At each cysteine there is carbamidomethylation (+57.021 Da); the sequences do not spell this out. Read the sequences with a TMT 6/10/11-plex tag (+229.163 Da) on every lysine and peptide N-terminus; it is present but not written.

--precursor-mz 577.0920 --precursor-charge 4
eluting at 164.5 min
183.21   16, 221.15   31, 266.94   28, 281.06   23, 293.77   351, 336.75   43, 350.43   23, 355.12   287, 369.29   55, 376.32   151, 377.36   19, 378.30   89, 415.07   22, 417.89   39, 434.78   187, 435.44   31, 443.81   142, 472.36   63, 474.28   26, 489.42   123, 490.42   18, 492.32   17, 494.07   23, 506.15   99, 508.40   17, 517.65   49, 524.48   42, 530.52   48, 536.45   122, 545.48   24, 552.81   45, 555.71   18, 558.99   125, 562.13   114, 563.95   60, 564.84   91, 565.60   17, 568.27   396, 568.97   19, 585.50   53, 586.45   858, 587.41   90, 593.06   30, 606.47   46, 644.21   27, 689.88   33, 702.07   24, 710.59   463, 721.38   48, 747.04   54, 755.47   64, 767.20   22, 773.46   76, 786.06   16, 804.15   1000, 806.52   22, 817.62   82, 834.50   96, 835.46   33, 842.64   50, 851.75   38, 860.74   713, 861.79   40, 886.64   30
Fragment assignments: 293.77 y3²⁺, 376.32 y1, 377.36 y1 M+1, 443.81 b6²⁺, 489.42 y2, 490.42 y2 M+1, 585.50 b3, 586.45 y3, 587.41 y3 M+1, 710.59 y10²⁺, 747.04 b11²⁺, 755.47 b5-H2O, 767.20 y11²⁺, 773.46 b5, 804.15 b12²⁺, 817.62 y12²⁺, 860.74 b13²⁺, 886.64 b6
Plausible peptides:
1. NQLSTLPVHLCNLPLK (prob. 99%)
Calculated monoisotopic mass: 2304.3394 Da
Precursor error: -0.2 ppm
Explained intensity: 61%
Bonds covered: 9 of 15
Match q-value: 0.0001
Species: Homo sapiens
Precursor neutral mass: 2304.339 Da

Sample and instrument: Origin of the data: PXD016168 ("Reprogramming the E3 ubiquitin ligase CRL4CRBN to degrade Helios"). The sample comes from Homo sapiens. Sample details: run type: fraction series; strain: Jurkat; material: cells; health: T-cell acute lymphoblastic leukemia cell line; time: 4 hours; tmt channels: vehicle (DMSO) x3, ALV1 1 µM, ALV2 1 µM; fraction: 11. Cleaved with trypsin. Fragmentation by CID; spectra measured on Orbitrap Fusion Lumos. MS2 resolution: low (0.5 m/z tolerance).